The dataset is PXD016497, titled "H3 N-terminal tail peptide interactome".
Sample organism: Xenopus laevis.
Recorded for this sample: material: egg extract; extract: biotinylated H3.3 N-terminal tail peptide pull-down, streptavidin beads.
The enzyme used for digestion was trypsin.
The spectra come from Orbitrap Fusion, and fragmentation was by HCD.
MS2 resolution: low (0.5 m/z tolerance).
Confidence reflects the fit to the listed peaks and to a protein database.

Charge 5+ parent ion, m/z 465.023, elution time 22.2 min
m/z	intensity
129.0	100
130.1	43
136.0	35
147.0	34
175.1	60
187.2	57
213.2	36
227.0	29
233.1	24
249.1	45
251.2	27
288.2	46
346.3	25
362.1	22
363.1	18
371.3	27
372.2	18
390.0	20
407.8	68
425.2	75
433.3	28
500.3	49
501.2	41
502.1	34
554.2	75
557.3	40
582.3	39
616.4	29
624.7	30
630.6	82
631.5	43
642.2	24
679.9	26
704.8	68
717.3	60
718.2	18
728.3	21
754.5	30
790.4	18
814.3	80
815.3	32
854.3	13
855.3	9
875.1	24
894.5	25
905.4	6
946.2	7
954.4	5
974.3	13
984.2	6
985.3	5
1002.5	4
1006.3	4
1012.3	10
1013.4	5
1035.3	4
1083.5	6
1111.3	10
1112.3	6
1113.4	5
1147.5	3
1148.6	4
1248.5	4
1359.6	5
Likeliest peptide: MQHHSEERPEFVPYEHLR
Certainty: 0.99
Mods: none; Elemental formula: C102H149N31O30S; Theoretical neutral mass: 2320.0807 Da; Explained intensity: 40%; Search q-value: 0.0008; Protein: Cytochrome c oxidase subunit (cox6a1.L, Q4FZP3); Protein positions: 61-78; Observed mass: 2320.079 Da; Order taken from the database: M1-H3, S5-R8, P9-F11
Annotated peaks:
129.0	100	?
130.1	43	?
136.0	35	imm Y
147.0	34	?
175.1	60	y1
187.2	57	?
213.2	36	y3++
227.0	29	?
233.1	24	?
249.1	45	?
251.2	27	?
288.2	46	y2
346.3	25	?
362.1	22	?
363.1	18	?
371.3	27	?
372.2	18	?
390.0	20	?
407.8	68	y6++
425.2	75	y3
433.3	28	?
500.3	49	?
501.2	41	?
502.1	34	?
554.2	75	y4
557.3	40	?
582.3	39	?
616.4	29	?
624.7	30	?
630.6	82	?
631.5	43	?
642.2	24	y15+++
679.9	26	?
704.8	68	b11++
717.3	60	y5
718.2	18	y5 M+1
728.3	21	?
754.5	30	b12++
790.4	18	?
814.3	80	y6
815.3	32	y6 M+1
854.3	13	?
855.3	9	?
875.1	24	?
894.5	25	y14++
905.4	6	?
946.2	7	?
954.4	5	?
974.3	13	?
984.2	6	?
985.3	5	?
1002.5	4	?
1006.3	4	?
1012.3	10	?
1013.4	5	?
1035.3	4	b8
1083.5	6	?
1111.3	10	?
1112.3	6	?
1113.4	5	?
1147.5	3	?
1148.6	4	?
1248.5	4	?
1359.6	5	?